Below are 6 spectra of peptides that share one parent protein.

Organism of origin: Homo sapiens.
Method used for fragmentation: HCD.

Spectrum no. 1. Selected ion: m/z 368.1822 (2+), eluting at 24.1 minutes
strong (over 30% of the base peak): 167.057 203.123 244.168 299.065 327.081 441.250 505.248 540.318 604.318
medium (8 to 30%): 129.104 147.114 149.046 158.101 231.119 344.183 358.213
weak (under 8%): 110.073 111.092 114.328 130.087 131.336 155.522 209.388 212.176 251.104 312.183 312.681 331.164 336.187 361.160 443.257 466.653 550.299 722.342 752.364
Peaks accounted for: 129.10 -> y1-H2O; 130.09 -> y1-NH3; 147.11 -> y1; 203.12 -> a2; 231.12 -> b2; 244.17 -> y2; 336.19 -> precursor-CH4SO++; 358.21 -> y3; 361.16 -> internal VM[+15.9949]N; 441.25 -> y4-CH4SO; 505.25 -> y4; 540.32 -> y5-CH4SO; 604.32 -> y5
Shortlist:
  MVM[+15.9949]NPK, probability 0.99

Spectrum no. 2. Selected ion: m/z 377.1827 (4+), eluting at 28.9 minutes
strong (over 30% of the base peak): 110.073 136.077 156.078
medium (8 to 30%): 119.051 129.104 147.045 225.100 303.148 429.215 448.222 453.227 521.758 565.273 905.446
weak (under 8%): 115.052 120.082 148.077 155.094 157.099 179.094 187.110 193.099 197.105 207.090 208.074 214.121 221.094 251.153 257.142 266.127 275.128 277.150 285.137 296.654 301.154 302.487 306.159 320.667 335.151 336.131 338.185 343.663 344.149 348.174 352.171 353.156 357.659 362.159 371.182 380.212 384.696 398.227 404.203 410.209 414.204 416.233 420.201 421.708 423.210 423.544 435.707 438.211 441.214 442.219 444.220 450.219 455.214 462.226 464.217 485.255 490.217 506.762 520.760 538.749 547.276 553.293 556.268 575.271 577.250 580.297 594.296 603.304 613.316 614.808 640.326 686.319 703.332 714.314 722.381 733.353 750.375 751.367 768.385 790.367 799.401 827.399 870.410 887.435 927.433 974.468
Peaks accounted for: 110.07 -> imm(H); 115.05 -> internal GG; 120.08 -> imm(F); 129.10 -> internal GV-CO; 136.08 -> imm(Y); 156.08 -> y1; 157.10 -> internal GV; 187.11 -> internal VS; 193.10 -> a2; 197.11 -> internal SH-CO; 207.09 -> internal SH-H2O; 214.12 -> internal GGV; 221.09 -> b2; 225.10 -> internal SH; 251.15 -> internal HL; 266.13 -> internal HQ; 275.13 -> internal HH; 277.15 -> y4++; 285.14 -> y2-H2O; 301.15 -> internal GGVS; 302.49 -> y7+++; 303.15 -> y2; 320.67 -> y5++; 338.19 -> internal SHL; 344.15 -> internal SHH-H2O; 348.17 -> y8+++; 362.16 -> internal SHH; 384.70 -> y6++; 410.21 -> y10+++; 416.23 -> y3; 429.22 -> y11+++; 444.22 -> y7-H2O++; 448.22 -> y12+++; 453.23 -> y7++; 464.22 -> b5; 485.26 -> internal SHLF; 490.22 -> internal SHHQ; 521.76 -> y8++; 553.29 -> y4; 556.27 -> y9-H2O++; 565.27 -> y9++; 614.81 -> y10++; 640.33 -> y5; 750.38 -> y6-H2O; 768.39 -> y6; 887.44 -> y7-H2O; 905.45 -> y7
Shortlist:
  YGGVSHHQSHLFH, probability 0.99

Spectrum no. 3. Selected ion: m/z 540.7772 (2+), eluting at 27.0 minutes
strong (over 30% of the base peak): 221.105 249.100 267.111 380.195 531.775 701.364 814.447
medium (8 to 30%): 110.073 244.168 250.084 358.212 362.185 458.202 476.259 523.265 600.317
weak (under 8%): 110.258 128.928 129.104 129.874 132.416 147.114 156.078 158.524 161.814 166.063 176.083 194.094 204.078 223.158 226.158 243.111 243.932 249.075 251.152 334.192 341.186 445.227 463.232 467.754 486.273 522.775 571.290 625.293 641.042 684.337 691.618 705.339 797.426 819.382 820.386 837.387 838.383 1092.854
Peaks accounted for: 110.07 -> imm(H); 129.10 -> y1-H2O; 147.11 -> y1; 223.16 -> internal HI-CO; 226.16 -> y2-H2O; 243.11 -> internal NQ; 244.17 -> y2; 249.10 -> b2-H2O; 251.15 -> internal HI; 267.11 -> b2; 341.19 -> y3-NH3; 358.21 -> y3; 362.19 -> b3-H2O; 380.20 -> b3; 458.20 -> internal TNQN; 463.23 -> b4-H2O; 476.26 -> y8++; 486.27 -> y4; 531.78 -> precursor-H2O++; 600.32 -> y5; 684.34 -> y6-NH3; 701.36 -> y6; 705.34 -> b6-H2O; 797.43 -> y7-NH3; 814.45 -> y7; 819.38 -> b7-H2O; 837.39 -> b7
Shortlist:
  EHITNQNPK, probability 0.99

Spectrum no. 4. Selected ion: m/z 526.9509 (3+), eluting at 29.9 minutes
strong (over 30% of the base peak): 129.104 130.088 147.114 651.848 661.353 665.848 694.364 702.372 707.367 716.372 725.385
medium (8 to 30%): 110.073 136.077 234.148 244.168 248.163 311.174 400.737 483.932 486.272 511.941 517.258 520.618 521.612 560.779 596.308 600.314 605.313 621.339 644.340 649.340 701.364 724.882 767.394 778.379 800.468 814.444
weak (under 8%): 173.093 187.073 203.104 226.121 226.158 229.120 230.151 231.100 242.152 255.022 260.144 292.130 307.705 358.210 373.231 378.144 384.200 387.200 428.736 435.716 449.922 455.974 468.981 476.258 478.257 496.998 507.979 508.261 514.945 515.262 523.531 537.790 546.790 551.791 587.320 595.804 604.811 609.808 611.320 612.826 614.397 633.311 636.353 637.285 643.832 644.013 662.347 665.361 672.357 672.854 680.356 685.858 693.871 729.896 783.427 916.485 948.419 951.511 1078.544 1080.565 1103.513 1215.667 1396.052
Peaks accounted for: 110.07 -> imm(H); 129.10 -> y1-H2O; 130.09 -> y1-NH3; 147.11 -> y1; 226.16 -> y2-H2O; 230.15 -> a2; 244.17 -> y2; 358.21 -> y3; 476.26 -> y8++; 483.93 -> y12+++; 486.27 -> y4; 595.80 -> y10-H2O++; 600.31 -> y5; 604.81 -> y10++; 605.31 -> y10++ isotope; 611.32 -> b10++; 661.35 -> y11++; 701.36 -> y6; 814.44 -> y7; 951.51 -> y8
Shortlist:
  EKIQEHITNQNPK, probability 0.99

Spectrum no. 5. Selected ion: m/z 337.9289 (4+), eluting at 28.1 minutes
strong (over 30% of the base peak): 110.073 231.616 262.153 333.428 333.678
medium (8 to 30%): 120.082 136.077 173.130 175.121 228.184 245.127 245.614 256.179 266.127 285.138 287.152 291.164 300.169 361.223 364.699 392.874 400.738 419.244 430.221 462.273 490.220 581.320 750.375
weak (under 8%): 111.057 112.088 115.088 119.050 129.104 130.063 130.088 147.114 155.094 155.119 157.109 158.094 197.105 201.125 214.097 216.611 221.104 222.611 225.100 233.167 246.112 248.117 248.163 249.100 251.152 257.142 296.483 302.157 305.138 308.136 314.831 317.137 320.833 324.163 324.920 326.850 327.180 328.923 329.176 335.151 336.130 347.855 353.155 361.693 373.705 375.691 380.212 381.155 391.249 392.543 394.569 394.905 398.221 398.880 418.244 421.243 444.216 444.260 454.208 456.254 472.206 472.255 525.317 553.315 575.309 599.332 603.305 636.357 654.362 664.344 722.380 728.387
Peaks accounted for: 110.07 -> imm(H); 112.09 -> imm(R-NH3); 120.08 -> imm(F); 157.11 -> y1-H2O; 158.09 -> y1-NH3; 173.13 -> internal TV-CO; 175.12 -> y1; 197.11 -> internal SH-CO; 201.13 -> internal TV; 225.10 -> internal SH; 245.13 -> y2-NH3; 245.61 -> b4++; 248.12 -> b2-H2O; 249.10 -> b2-NH3; 251.15 -> internal HL; 257.14 -> internal FH-CO; 262.15 -> y2; 266.13 -> b2; 285.14 -> internal FH; 291.16 -> y5-H2O++; 296.48 -> b7+++; 300.17 -> y5++; 302.16 -> b5++; 333.43 -> precursor-H2O++++; 333.68 -> precursor-H2O++++ isotope; 335.15 -> b3-H2O; 336.13 -> b3-NH3; 361.22 -> y3; 364.70 -> y6-H2O++; 373.71 -> y6++; 375.69 -> b6++; 398.22 -> internal HLF; 421.24 -> y7-H2O++; 444.26 -> y4-H2O; 462.27 -> y4; 472.21 -> b4-H2O; 490.22 -> b4; 575.31 -> a5; 581.32 -> y5-H2O; 599.33 -> y5; 603.31 -> b5; 722.38 -> a6; 728.39 -> y6-H2O; 750.38 -> b6
Shortlist:
  HQSHLFHTVSR, probability 0.99

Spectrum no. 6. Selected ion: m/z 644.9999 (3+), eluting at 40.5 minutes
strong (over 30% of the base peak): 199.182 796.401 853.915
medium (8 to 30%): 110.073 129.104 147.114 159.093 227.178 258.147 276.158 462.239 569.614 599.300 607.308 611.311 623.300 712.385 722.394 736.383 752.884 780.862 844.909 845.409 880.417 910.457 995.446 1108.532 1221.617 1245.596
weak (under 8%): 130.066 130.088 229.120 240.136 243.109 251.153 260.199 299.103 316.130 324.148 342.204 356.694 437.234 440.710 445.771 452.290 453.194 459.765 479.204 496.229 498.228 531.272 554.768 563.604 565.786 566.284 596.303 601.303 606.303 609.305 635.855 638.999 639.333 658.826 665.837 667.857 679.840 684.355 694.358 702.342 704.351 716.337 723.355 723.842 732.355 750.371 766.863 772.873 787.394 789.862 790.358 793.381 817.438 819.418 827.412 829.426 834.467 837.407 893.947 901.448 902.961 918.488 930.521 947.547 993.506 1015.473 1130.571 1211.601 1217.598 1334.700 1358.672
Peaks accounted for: 110.07 -> imm(H); 129.10 -> y1-H2O; 130.09 -> y1-NH3; 147.11 -> y1; 159.09 -> imm(W); 199.18 -> a2; 227.18 -> b2; 229.12 -> internal LD; 251.15 -> internal IH; 258.15 -> y2-H2O; 276.16 -> y2; 316.13 -> internal WE; 324.15 -> internal HW; 342.20 -> b3; 356.69 -> y5++; 437.23 -> internal IHW; 453.19 -> internal HWE; 459.77 -> b8++; 462.24 -> y3; 496.23 -> internal DSHR; 531.27 -> y13+++; 569.61 -> y14+++; 599.30 -> y4; 606.30 -> y10++; 607.31 -> y15+++; 611.31 -> b11++; 639.00 -> precursor-H2O+++; 639.33 -> precursor-NH3+++; 667.86 -> b12++; 684.36 -> y11++; 712.39 -> y5; 722.39 -> b6; 736.38 -> b13++; 752.88 -> y12++; 787.39 -> y13-H2O++; 796.40 -> y13++; 827.41 -> y6; 829.43 -> b14++; 844.91 -> y14-H2O++; 845.41 -> y14-NH3++; 853.92 -> y14++; 893.95 -> b15++; 901.45 -> y15-H2O++; 910.46 -> y15++; 1015.47 -> y8; 1211.60 -> y10; 1221.62 -> b11; 1334.70 -> b12
Shortlist:
  LLDSHRPVGMDIHWEK, probability 0.99

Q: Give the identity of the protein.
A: Carbohydrate sulfotransferase 9 (CHST9, Q7L1S5).

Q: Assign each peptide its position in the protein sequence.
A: MVMNPK (6-11), EKIQEHITNQNPK (71-83), EHITNQNPK (75-83), YGGVSHHQSHLFH (189-201), HQSHLFHTVSR (195-205), LLDSHRPVGMDIHWEK (337-352).

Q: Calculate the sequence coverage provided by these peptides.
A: Sequence coverage: 52/443 residues, 12%.